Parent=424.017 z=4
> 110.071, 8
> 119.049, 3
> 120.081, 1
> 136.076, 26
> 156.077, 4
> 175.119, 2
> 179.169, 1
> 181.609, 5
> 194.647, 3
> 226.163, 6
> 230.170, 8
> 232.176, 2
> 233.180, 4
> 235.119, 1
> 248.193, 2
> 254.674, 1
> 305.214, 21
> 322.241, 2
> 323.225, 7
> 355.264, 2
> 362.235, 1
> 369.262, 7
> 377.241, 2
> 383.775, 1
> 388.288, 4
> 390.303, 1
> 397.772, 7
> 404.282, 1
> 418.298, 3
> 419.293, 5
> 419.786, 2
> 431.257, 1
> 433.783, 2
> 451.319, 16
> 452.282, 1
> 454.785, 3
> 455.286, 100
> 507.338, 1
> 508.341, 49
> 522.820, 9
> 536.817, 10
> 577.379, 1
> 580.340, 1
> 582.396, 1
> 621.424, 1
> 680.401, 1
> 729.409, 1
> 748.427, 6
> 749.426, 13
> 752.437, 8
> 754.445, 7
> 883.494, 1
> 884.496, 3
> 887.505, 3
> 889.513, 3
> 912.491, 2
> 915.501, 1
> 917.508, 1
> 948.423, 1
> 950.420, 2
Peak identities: 136.08 [imm Y], 226.16 [y1^2+], 254.67 [y2^2+], 305.21 [whole tag], 369.26 [b1^2+], 397.77 [b2^2+], 451.32 [y1], 455.29 [b3^2+], 508.34 [y2], 536.82 [b4^2+], 621.42 [y3]
Best match: (+304.21)-K(+304.21)GDYLGK(+304.21)
Confidence: highly likely, 95%
Lower-ranked matches: none found
Chemical formula: C59[13C]21H132N12[15N]6O20
Calculated mass: 1692.0392 Da
Intensity explained: 62%
Source protein: CTP synthase 1 (CTPS1, P17812)
Organism: Homo sapiens
Residues whose order the peaks leave open: none

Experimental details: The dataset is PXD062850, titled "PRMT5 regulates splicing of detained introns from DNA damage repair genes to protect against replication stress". Biological source: Homo sapiens. Conditions of this sample: material: Merkel cell carcinoma cells. For digestion, trypsin was used. Instrument = Orbitrap Eclipse; fragmentation = HCD.